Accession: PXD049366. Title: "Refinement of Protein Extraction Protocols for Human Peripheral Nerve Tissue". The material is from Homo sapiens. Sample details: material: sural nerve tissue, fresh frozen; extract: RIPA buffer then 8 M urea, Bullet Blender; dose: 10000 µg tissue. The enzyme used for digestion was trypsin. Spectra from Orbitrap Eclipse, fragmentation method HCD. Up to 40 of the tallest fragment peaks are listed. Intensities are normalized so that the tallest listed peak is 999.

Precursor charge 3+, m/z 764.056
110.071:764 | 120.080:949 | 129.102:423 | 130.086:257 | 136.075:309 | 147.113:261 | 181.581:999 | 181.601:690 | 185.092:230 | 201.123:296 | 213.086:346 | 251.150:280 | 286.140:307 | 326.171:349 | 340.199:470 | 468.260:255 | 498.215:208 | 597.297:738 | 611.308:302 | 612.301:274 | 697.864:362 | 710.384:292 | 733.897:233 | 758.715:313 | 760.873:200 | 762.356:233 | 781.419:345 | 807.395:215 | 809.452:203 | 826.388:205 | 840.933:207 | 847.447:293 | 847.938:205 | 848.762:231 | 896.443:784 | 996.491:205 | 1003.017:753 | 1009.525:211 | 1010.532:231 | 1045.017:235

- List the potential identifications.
  GDIPDLSQAPSSLLDALEQHLA
Match confidence: 99%

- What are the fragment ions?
  110.071 H immonium, 286.140 b3, 326.171 int(DIP), 340.199 y3, 468.260 y4, 498.215 b5, 597.297 y5, 611.308 b6, 612.301 int(PDLSQA), 710.384 y6, 781.419 y7, 826.388 b8, 896.443 y8, 1003.017 y19++, 1009.525 y9, 1010.532 y9 iso1